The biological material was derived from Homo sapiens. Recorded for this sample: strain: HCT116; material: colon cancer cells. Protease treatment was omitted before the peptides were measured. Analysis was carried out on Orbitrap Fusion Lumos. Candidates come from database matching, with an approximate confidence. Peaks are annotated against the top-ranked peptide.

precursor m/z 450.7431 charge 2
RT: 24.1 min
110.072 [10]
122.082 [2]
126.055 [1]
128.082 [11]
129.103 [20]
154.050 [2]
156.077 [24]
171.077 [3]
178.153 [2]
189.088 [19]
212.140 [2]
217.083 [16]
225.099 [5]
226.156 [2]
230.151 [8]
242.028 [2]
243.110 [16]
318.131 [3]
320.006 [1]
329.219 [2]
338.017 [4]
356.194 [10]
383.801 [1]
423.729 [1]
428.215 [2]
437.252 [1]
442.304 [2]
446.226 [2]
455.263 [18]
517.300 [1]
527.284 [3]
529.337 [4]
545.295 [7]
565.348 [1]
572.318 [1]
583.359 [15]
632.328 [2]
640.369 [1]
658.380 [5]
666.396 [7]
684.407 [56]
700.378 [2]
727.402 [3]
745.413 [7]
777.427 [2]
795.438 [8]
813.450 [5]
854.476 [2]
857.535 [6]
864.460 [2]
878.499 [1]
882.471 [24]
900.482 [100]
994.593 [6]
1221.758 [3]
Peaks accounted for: 156.077 -> y1 +H, 243.110 -> y2 +S, 356.194 -> y3 +I, 455.263 -> y4 +V, 583.359 -> y5 +K, 684.407 -> y6 +T, 813.450 -> y7 +E, 217.083 -> b2 +SE, 318.131 -> b3 +T, 446.226 -> b4 +K, 545.295 -> b5 +V, 658.380 -> b6 +I, 745.413 -> b7 +S, 225.099 -> y2-H2O, 437.252 -> y4-H2O, 565.348 -> y5-H2O, 666.396 -> y6-H2O, 795.438 -> y7-H2O, 428.215 -> b4-H2O, 527.284 -> b5-H2O, 640.369 -> b6-H2O, 727.402 -> b7-H2O, 189.088 -> a2, 517.300 -> a5, 900.482 -> precursor, 212.140 -> TK-H2O internal, 230.151 -> TK internal, 329.219 -> TKV internal, 442.304 -> TKVI internal, 110.072 -> immonium H
Best match: SETKVISH (0.99)
Modified residues: none
Formula: C38H65N11O14
Monoisotopic mass: 899.4712 Da
Mass error: +0.4 ppm
Matched intensity: 77%
Backbone bonds with an ion: 7 of 7
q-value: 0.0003
From protein: Probable E3 ubiquitin-protein ligase HECTD4 (HECTD4, Q9Y4D8)
Location: 1088-1095
Measured neutral mass: 899.472 Da
Residues the ladder does not order: none